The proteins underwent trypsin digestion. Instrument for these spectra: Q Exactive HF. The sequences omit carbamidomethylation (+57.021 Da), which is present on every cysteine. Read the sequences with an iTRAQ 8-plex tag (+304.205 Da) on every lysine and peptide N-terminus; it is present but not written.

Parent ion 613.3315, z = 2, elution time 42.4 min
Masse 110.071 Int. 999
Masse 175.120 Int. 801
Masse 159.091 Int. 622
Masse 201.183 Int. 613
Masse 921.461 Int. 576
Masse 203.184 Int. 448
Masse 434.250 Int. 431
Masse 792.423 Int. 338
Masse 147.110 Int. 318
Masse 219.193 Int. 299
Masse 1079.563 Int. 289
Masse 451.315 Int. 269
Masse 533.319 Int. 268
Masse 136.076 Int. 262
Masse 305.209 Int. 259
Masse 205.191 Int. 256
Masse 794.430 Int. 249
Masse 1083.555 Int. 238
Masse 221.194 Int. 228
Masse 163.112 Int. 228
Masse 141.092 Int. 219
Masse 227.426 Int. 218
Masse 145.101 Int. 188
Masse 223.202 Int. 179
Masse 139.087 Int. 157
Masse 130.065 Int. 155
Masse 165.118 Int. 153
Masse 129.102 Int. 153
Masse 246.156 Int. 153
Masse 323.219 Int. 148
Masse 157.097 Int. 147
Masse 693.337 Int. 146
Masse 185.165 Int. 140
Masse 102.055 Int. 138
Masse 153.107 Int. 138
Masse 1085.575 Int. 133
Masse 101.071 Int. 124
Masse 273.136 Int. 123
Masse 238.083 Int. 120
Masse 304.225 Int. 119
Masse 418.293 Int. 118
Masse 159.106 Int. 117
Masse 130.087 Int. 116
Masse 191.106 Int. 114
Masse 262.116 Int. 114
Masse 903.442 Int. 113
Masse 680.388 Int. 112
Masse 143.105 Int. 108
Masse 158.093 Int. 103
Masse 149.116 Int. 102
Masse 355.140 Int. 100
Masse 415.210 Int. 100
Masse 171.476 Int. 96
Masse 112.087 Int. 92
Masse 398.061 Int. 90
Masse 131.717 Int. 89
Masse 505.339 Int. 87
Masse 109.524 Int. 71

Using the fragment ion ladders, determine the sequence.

Charge 2+ and m/z 613.3315 put the neutral mass of the precursor at 1224.648 Da.

y series read C-terminus first; origin at water plus a proton (19.018):
y1 175.120: +156.102 = R
y2 246.156: +71.036 = A
y ion 693.337: +447.181 = a gap, left open
y ion 792.423: +99.086 = V
Mass difference, last y ion to MH+: 433.23 = E with the terminal +304.21

b series, N-terminal end first, starting from the mass of a proton (1.007):
b1 434.250: +433.243 = E with the terminal +304.21
b2 533.319: +99.069 = V
b3 680.388: +147.069 = F
b4 794.430: +114.042 = N
Final b -> MH+ less water: 413.22 = a gap, left open

Between the cleavages of b 794.430 and y 246.156, by the precursor mass: 186.08 = W

The matched peptide is EVFNWAR, calculated mass 1224.656 Da.

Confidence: 98%
Peak assignments: [(175.120, "y1"), (159.091, "imm. W"), (434.250, "b1"), (792.423, "y6"), (533.319, "b2"), (305.209, "cleaved tag"), (794.430, "b4"), (246.156, "y2"), (693.337, "y5"), (102.055, "imm. E"), (680.388, "b3"), (158.093, "y1-NH3"), (415.210, "y3-NH3"), (112.087, "imm. R-NH3")]